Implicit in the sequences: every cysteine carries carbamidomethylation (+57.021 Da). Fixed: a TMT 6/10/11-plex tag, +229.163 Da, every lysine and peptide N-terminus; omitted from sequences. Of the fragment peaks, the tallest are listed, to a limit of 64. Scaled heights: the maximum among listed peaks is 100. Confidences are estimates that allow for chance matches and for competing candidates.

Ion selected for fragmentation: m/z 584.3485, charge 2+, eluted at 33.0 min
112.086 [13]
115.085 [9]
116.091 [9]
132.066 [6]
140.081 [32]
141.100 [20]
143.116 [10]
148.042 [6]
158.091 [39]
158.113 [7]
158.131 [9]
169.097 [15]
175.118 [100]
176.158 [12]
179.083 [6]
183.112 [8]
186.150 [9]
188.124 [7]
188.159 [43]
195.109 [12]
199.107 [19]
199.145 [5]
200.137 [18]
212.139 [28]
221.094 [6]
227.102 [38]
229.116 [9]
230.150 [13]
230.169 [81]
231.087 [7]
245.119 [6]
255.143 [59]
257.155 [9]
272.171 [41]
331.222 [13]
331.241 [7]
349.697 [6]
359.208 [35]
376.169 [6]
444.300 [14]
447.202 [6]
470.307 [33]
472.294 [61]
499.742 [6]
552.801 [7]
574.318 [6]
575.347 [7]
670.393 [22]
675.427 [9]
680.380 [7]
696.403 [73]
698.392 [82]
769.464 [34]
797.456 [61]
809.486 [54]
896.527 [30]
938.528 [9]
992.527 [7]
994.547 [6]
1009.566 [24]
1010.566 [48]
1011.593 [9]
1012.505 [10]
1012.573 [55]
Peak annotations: 175.118 is y1, 272.171 is y2, 470.307 is y4, 696.403 is y6, 809.486 is y7, 359.208 is b1, 472.294 is b2, 698.392 is b4, 797.456 is b5, 896.527 is b6, 158.091 is y1-NH3, 255.143 is y2-NH3, 680.380 is b4-H2O, 444.300 is a2, 670.393 is a4, 769.464 is a5, 575.347 is precursor-H2O^2+, 199.107 is int(PE-CO), 199.145 is int(VV), 227.102 is int(PE), 229.116 is int(EV), 112.086 is immonium R-NH3, 230.169 is cleaved tag
Peptide: EIPEVVPR (0.99)
Molecular formula: C50[13C]4H91N12[15N]O15
Error: -3.2 ppm
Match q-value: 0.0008
From protein: E3 ubiquitin-protein ligase listerin (HaLaN_26166, A0A6A0A5K8)
Location: 497-504
Measured neutral mass: 1166.682 Da
Residues whose order the peaks leave open: P3-E4

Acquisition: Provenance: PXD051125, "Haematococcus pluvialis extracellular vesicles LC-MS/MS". The sample: organism: Haematococcus pluvialis; material: extracellular vesicles from culture medium; treatment: high light (350 µmol/m2/s) and sodium acetate (45 mM) stress; extract: exosome protein extraction kit, tryptic peptides; method: TMT labelling, HPLC fractionation, LC-MS/MS. Proteins were proteolysed with trypsin.